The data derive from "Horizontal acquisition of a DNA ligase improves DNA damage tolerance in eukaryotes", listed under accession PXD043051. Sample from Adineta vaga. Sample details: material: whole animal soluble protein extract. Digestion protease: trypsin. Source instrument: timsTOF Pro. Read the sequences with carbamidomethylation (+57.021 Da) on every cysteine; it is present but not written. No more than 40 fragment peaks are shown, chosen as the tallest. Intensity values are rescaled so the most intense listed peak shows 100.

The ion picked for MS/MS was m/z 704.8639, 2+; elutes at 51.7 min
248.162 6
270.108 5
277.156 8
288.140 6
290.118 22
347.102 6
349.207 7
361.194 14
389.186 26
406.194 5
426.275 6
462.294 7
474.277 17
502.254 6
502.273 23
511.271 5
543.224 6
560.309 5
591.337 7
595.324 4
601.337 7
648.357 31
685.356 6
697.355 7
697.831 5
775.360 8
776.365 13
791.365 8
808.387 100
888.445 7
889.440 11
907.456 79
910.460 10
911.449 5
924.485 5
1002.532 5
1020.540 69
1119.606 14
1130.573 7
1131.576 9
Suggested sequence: TGMVLVCGEITTK [99%]
Mods: only the fixed ones
Formula: C59H105N15O20S2
Error: +2.2 ppm
Share of listed intensity explained: 79%
Backbone bonds with an ion: 9 of 12
Residues whose order the peaks leave open: T1-M3, T12-K13
Peak labels:
- 248.162: y2
- 288.140: GMV internal
- 290.118: b3
- 347.102: CGE internal
- 349.207: y3
- 361.194: a4
- 389.186: b4
- 462.294: y4
- 474.277: a5
- 502.273: b5
- 560.309: y10++
- 591.337: y5
- 601.337: b6
- 648.357: y6
- 791.365: y7-NH3
- 808.387: y7
- 889.440: y8-H2O
- 907.456: y8
- 1002.532: y9-H2O
- 1020.540: y9
- 1119.606: y10